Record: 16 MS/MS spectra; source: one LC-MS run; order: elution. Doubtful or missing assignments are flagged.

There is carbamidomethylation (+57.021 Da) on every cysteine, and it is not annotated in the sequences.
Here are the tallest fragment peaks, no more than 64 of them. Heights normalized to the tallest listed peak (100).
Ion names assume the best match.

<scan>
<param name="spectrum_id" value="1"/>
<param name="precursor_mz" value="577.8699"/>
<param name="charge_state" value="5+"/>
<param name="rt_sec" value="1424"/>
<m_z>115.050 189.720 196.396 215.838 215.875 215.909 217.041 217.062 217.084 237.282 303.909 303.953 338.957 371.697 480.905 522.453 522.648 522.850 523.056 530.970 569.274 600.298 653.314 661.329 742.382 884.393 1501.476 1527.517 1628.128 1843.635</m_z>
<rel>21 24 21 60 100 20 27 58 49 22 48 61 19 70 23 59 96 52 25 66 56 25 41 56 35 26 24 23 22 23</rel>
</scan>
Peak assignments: none made
Candidate: no peptide assigned
Precursor neutral mass: 2884.313 Da

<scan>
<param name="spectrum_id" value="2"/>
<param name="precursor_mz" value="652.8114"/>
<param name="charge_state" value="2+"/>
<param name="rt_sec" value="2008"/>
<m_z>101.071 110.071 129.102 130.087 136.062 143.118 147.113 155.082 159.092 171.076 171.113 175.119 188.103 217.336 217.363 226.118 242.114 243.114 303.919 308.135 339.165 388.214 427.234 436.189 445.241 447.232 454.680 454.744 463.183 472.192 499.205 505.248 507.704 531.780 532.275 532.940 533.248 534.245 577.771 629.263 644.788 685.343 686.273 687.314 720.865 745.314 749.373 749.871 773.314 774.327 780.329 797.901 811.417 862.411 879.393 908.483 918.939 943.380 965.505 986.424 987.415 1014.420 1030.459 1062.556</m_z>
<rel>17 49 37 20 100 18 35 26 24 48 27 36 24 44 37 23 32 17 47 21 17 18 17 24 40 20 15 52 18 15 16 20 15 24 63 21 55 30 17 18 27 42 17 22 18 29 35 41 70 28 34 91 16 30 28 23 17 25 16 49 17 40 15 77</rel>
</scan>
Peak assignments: none made
Candidate: not identified
Precursor neutral mass: 1303.608 Da

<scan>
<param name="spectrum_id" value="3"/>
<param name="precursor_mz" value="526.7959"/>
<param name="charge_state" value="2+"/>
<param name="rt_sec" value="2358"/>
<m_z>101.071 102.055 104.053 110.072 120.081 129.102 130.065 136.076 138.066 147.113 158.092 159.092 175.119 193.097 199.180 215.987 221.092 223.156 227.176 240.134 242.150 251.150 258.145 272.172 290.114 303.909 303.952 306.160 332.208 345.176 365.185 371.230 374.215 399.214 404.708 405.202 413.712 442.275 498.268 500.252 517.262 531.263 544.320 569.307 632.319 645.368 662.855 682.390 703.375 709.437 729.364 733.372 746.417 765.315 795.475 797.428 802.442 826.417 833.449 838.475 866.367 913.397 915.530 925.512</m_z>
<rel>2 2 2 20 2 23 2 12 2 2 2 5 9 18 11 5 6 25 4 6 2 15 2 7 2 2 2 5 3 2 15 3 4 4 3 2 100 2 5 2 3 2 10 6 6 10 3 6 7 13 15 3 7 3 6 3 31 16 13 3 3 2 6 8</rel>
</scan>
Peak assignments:
175.119: y1
531.263: y4
729.364: y6
365.185: y6(2+)
826.417: y7
413.712: y7(2+)
227.176: b2
158.092: y1-17
404.708: y7-18(2+)
405.202: y7-17(2+)
746.417: b7-18
199.180: a2
101.071: immonium Q
Candidate: LLPPTQNNR, 75%; else another sequence or form, 25%
Precursor neutral mass: 1051.577 Da
Probable second peptide in the scan: GYSTTGLAQR (2+), giving b2 221.092, y3 374.215, y5 544.320, y6 645.368, y8 833.449

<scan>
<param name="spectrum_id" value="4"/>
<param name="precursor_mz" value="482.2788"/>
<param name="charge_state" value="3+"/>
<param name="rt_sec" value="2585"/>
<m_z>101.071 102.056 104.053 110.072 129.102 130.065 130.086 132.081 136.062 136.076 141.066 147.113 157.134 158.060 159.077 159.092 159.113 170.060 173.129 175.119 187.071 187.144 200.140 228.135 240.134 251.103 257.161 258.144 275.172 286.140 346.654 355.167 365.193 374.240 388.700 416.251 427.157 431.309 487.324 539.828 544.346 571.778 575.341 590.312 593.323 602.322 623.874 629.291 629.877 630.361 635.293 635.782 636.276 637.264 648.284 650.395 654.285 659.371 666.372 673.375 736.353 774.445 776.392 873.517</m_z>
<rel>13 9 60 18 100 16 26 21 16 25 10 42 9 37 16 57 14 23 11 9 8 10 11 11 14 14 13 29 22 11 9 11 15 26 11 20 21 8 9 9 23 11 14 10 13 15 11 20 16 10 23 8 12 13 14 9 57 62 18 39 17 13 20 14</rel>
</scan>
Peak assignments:
147.113: y1
431.309: y3
774.445: y6
873.517: y7
673.375: y12(2+)
129.102: y1-18
130.086: y1-17
159.113: a2
101.071: immonium Q
Candidate: VSGSQIVDIDKRK, 65%; else another sequence or form, 35%
Precursor neutral mass: 1443.815 Da

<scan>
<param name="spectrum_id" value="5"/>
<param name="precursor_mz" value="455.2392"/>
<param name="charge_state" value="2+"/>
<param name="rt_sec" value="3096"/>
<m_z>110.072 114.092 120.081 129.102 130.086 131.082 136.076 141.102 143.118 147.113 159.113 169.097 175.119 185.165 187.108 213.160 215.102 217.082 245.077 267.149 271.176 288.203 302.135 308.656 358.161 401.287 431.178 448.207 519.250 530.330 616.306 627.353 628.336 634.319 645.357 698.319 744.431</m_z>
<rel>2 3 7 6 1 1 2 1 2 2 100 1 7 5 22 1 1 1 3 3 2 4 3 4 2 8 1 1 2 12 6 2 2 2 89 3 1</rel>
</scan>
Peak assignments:
175.119: y1
288.203: y2
401.287: y3
271.176: y2-17
136.076: immonium Y
Candidate: EYTDIIR, 55%; else another sequence or form, 45%
Precursor neutral mass: 908.464 Da

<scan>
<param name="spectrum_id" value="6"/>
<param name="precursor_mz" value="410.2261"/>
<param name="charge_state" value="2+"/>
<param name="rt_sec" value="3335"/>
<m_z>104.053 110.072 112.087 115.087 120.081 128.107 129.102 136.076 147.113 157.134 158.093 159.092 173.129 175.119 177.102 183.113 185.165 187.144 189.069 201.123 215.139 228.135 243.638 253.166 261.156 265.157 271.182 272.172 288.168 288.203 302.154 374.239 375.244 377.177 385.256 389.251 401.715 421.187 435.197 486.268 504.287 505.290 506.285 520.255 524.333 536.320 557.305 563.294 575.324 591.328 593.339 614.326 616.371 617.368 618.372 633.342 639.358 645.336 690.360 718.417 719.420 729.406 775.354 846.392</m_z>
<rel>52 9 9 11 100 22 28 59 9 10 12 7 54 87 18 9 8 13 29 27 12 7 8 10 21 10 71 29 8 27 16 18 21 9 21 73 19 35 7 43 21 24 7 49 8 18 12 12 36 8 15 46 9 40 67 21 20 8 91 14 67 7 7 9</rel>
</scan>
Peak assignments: none made
Candidate: no peptide assigned
Precursor neutral mass: 818.438 Da
Part of the spectrum fits: MGLVMDR (2+), giving y1 175.119, b2 189.069, b3 302.154, y3 421.187, y4 520.255, y5 633.342, y6 690.360

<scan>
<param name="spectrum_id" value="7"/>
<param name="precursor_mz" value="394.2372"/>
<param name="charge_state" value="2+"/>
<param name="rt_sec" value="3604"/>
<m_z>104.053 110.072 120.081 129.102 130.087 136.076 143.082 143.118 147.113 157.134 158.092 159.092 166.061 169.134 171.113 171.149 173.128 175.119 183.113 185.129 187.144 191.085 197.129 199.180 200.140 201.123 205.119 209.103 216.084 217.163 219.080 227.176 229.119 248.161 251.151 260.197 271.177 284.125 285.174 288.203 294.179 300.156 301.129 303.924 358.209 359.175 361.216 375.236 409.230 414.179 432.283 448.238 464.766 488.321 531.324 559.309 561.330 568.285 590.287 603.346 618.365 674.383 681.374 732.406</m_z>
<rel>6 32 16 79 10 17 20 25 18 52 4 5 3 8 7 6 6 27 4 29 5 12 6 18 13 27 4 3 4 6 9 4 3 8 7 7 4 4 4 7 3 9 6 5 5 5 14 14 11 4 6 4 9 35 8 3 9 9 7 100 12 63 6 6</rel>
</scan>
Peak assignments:
175.119: y1
288.203: y2
375.236: y3
488.321: y4
603.346: y5
674.383: y6
185.129: b2
300.156: b3
158.092: y1-17
271.177: y2-17
358.209: y3-17
157.134: a2
Candidate: LADLSLR, 95%
Precursor mass error: -0.1 ppm | Explained intensity: 39% | Precursor neutral mass: 786.460 Da

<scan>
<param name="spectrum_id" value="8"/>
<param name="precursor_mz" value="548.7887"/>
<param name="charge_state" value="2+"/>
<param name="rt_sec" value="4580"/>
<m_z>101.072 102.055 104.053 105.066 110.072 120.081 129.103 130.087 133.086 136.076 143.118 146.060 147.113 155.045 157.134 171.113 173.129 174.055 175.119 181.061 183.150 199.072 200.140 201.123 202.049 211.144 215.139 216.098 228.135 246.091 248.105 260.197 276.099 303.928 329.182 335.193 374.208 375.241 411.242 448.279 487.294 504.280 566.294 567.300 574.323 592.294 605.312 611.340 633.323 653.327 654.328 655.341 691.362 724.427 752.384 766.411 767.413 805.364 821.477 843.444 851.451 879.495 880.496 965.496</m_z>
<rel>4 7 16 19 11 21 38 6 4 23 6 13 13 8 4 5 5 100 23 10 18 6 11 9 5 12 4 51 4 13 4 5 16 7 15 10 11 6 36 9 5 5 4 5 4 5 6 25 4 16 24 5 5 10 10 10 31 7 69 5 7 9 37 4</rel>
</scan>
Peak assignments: none made
Candidate: no peptide assigned
Precursor neutral mass: 1095.563 Da

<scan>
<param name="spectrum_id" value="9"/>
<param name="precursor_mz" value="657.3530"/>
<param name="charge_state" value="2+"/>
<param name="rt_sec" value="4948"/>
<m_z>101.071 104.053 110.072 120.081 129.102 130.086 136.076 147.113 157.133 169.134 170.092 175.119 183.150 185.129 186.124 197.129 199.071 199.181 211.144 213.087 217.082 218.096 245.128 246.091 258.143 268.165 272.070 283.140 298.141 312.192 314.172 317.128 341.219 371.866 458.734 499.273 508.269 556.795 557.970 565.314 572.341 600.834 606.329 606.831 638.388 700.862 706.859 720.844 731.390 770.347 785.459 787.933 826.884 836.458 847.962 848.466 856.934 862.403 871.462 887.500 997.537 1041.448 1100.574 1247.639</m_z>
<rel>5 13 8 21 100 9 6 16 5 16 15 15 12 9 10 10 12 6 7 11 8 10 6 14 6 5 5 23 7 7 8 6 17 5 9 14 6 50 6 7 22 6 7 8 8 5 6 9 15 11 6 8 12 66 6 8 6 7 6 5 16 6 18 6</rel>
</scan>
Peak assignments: none made
Candidate: unknown
Precursor neutral mass: 1312.691 Da

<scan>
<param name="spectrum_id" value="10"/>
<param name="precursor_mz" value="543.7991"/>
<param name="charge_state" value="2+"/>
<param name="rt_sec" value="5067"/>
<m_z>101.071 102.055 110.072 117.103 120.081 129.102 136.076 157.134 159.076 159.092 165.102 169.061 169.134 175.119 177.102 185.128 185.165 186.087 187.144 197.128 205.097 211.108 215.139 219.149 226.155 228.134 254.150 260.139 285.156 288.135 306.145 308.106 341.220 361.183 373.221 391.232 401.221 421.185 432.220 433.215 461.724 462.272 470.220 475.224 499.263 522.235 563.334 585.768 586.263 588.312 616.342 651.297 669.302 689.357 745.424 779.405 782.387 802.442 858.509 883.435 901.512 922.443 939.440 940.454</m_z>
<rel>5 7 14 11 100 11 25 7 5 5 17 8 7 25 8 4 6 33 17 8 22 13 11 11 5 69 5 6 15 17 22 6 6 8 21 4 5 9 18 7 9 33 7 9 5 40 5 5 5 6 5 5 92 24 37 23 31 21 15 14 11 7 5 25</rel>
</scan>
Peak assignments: none made
Candidate: no reliable match
Precursor neutral mass: 1085.584 Da
Part of the spectrum fits: FGTLFTMDR (2+), giving y1 175.119, b2 205.097, b3 306.145, y3 421.185, y4 522.235, y5 669.302, y6 782.387, y7 883.435, y8 940.454

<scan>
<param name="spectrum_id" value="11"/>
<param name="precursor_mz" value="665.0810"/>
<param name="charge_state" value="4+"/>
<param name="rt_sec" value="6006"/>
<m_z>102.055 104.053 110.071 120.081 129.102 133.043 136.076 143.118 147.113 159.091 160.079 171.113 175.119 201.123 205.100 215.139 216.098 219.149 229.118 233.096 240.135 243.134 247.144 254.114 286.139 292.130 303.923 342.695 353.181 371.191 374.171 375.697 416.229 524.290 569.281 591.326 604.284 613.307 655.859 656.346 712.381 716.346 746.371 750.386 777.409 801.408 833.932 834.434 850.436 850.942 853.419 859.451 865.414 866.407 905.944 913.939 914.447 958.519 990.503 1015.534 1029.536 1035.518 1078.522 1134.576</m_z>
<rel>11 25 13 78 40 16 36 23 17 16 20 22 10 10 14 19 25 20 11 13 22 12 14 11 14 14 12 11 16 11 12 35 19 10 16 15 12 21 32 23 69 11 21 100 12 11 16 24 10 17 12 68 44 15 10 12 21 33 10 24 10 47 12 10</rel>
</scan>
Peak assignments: none made
Candidate: unassigned
Precursor neutral mass: 2656.295 Da

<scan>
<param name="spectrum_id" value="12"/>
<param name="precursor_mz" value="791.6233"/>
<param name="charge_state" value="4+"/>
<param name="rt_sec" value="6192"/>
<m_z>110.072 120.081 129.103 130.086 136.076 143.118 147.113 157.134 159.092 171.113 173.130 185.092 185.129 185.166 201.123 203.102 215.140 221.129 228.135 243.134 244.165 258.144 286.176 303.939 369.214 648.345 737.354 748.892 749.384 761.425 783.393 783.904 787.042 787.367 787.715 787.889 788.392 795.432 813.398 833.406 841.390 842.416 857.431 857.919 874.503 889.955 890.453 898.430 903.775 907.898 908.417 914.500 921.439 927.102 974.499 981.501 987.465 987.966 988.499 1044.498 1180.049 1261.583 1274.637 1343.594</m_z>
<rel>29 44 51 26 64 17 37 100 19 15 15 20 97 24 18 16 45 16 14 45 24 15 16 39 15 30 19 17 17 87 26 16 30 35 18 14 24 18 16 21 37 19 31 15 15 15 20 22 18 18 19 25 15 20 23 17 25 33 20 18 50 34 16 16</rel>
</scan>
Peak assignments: none made
Candidate: not identified
Precursor neutral mass: 3162.464 Da

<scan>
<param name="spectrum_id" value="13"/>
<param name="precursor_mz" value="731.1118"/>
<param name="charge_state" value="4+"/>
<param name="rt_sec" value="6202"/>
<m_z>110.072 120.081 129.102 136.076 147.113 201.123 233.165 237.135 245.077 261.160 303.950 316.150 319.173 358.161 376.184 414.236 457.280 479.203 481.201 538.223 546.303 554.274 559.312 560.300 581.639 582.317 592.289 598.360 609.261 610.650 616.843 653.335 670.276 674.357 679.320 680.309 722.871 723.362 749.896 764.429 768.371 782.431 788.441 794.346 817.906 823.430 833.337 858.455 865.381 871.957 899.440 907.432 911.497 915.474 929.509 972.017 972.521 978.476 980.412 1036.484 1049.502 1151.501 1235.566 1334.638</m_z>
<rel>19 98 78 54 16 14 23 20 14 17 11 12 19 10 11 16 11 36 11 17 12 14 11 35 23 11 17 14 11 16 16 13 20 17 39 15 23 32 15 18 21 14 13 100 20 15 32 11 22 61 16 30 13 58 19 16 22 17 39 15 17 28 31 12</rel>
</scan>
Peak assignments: none made
Candidate: not identified
Precursor neutral mass: 2920.418 Da

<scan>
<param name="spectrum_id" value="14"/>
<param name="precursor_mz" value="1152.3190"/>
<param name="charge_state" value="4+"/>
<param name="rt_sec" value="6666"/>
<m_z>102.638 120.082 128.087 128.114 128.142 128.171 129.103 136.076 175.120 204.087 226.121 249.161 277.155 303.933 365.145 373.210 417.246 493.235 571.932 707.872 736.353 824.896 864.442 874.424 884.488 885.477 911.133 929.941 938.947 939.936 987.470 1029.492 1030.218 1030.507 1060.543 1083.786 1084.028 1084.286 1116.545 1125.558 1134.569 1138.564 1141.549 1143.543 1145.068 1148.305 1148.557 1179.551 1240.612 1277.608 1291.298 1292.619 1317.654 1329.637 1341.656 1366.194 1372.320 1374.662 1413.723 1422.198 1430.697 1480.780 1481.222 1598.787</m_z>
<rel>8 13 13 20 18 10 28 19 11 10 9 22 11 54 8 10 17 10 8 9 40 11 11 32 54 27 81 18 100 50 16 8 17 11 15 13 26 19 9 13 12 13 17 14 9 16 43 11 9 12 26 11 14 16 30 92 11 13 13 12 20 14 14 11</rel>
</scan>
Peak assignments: none made
Candidate: no confident match
Precursor neutral mass: 4605.247 Da

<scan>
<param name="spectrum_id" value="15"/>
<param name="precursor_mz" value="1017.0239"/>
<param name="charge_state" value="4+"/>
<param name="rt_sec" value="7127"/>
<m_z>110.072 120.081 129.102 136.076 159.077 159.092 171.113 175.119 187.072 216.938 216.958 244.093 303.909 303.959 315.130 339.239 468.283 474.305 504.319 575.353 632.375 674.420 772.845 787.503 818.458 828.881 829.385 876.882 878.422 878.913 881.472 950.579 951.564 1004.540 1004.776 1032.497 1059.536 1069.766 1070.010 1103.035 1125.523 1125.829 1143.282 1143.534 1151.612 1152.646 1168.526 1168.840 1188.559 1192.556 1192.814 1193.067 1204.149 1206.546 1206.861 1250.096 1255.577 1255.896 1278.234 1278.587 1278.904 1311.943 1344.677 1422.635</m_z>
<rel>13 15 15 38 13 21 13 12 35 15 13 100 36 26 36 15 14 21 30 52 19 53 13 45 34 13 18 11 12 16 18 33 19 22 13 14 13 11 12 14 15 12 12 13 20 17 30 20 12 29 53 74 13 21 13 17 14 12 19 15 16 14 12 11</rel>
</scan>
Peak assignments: none made
Candidate: unidentified
Precursor neutral mass: 4064.066 Da

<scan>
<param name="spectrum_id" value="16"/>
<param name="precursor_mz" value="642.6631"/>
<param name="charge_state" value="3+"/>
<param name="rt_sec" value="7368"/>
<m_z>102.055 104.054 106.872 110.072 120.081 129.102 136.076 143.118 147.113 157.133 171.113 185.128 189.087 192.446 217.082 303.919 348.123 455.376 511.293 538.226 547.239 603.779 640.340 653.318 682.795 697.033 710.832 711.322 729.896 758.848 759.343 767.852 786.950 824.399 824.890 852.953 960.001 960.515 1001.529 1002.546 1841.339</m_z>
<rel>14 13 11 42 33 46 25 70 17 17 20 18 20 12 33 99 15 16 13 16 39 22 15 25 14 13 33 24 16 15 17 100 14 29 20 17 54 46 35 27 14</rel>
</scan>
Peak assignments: none made
Candidate: unknown
Precursor neutral mass: 1924.967 Da

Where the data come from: This sample is of Mus musculus origin. Experimental condition: genotype: wild type; health: healthy. enzyme=trypsin. The spectra come from Q Exactive HF-X, and fragmentation was by HCD.